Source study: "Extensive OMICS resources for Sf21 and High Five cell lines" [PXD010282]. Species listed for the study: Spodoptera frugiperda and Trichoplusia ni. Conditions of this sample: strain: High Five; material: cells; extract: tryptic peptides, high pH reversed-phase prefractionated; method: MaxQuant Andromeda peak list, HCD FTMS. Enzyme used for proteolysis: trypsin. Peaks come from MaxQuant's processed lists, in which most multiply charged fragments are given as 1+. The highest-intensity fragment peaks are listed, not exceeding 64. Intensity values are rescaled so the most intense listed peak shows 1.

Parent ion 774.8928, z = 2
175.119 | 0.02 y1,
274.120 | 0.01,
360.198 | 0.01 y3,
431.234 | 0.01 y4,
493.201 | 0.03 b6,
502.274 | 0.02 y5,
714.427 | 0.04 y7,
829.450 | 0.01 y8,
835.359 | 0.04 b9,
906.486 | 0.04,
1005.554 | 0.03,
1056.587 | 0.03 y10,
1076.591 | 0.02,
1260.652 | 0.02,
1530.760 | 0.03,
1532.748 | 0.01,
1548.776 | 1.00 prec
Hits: {"AGAGVDNIDVIAAGQR, carrying a sodium ion in place of a proton (+21.982 Da) at an undetermined site": "40%", "something unlisted": "60%"}